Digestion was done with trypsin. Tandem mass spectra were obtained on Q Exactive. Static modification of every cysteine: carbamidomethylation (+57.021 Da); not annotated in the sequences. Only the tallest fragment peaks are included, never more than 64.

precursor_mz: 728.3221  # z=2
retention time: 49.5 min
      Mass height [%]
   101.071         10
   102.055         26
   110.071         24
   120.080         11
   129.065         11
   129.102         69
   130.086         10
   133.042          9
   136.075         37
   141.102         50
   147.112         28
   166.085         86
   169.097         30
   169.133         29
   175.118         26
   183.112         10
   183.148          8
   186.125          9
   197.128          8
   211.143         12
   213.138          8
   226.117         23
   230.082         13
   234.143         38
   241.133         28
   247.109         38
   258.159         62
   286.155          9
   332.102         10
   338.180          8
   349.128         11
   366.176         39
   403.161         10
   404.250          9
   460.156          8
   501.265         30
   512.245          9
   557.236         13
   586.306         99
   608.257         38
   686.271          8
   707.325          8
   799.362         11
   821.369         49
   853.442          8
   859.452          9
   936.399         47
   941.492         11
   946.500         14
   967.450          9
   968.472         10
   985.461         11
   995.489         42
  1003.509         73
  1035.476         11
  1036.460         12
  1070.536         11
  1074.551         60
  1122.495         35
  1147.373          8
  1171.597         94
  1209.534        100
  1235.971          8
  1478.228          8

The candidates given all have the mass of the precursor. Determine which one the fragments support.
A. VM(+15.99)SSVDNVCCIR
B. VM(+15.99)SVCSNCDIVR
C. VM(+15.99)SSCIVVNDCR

It's A: VM(+15.99)SSVDNVCCIR.

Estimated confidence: firm, 99%
Assigned peaks:
m/z 133.042: imm(C(cam))
m/z 175.118: y1
m/z 183.112: b2-CH4SO
m/z 247.109: b2
m/z 403.161: b4-H2O
m/z 608.257: y4
m/z 707.325: y5
m/z 821.369: y6
m/z 936.399: y7
m/z 1035.476: y8
m/z 1122.495: y9
m/z 1209.534: y10